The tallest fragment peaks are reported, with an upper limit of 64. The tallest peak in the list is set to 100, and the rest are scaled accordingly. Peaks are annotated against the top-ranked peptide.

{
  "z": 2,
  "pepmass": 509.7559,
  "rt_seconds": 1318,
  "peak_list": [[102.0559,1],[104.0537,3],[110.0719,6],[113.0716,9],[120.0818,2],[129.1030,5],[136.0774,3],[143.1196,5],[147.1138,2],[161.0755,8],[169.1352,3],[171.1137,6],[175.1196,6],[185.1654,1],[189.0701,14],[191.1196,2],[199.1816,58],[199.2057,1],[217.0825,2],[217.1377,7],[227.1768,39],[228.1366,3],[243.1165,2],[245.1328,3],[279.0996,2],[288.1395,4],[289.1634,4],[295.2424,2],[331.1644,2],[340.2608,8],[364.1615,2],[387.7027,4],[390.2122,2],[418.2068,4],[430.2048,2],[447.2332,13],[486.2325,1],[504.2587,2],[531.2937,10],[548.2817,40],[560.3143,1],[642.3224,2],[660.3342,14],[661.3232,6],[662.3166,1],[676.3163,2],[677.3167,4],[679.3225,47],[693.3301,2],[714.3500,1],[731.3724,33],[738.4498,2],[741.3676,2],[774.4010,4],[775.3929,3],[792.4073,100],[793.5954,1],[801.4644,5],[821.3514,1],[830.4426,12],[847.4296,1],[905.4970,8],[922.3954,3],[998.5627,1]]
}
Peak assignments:
731.3724  y6
660.3342  y5
189.0701  b2
830.4426  y7
531.2937  y4
161.0755  a2
175.1196  y1
418.2068  y3
288.1395  b3
289.1634  y2
104.0537  M immonium
642.3224  y5-H2O
714.3500  y6-NH3
102.0559  E immonium
Possible sequences: {"GMVAELENR": "very high, 99%"}
Modifications: none; Formula: C41H71N13O15S; Matched intensity: 21%; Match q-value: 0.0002; Neutral mass: 1017.497 Da; Stretches of unproven order: G1-M2
Likely interfering peptide: IILMTGGGTR (2+, m/z 509.79): b2 227.1768, b3 340.2608, y4 390.2122, y5 447.2332, y6 548.2817, y7 679.3225, y8 792.4073, y9 905.4970

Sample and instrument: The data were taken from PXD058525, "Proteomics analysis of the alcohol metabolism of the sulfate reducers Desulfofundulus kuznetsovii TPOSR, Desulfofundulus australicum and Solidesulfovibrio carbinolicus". The digest was prepared with trypsin. The mass spectrometer used was Orbitrap Exploris 480, with HCD as the fragmentation method.